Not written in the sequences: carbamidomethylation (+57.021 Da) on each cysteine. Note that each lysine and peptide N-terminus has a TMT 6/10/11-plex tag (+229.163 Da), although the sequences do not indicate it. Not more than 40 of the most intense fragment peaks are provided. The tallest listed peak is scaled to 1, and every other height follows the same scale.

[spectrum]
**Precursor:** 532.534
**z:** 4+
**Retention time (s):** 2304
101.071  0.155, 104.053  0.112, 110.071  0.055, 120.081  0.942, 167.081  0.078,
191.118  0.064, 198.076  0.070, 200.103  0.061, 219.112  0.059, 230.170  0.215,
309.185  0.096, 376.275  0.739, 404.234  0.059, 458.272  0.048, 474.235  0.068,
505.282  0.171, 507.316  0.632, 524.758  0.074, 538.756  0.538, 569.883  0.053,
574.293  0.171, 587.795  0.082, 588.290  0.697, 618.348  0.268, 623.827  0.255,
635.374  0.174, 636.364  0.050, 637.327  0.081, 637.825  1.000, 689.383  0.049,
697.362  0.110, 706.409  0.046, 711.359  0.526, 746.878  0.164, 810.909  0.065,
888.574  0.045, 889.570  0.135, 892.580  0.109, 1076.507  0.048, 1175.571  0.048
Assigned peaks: 101.071 = Q immonium, 104.053 = M immonium, 120.081 = F immonium, 191.118 = int FA-CO, 200.103 = int AQ, 219.112 = int FA, 230.170 = intact tag, 376.275 = y1, 474.235 = b6^2+, 507.316 = y2, 538.756 = b7^2+, 588.290 = b8^2+, 618.348 = y3-NH3, 635.374 = y3, 637.825 = b9^2+, 689.383 = y4-NH3, 697.362 = y10-NH3^2+, 706.409 = y4, 711.359 = b10^2+, 746.878 = b11^2+, 810.909 = b12^2+, 1076.507 = b7, 1175.571 = b8
Candidates:
  ESN(+0.98)RTEEVVFAQMK (confidence 90%)
Modifications: deamidation on N3; Calculated mass: 2126.1084 Da; Measured neutral mass: 2126.107 Da

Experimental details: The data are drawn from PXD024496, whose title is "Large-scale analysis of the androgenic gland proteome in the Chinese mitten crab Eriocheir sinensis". The sample was obtained from Eriocheir sinensis. Proteome profiling of the androgenic gland of the Chinese mitten crab, part of a genome project that combined multiple omics to study sexual development. Androgenic gland samples from three crabs were analysed with no experimental groups. The sample: material: androgenic gland. Digestion of the proteins employed trypsin. MS/MS on Q Exactive HF, fragmentation by HCD.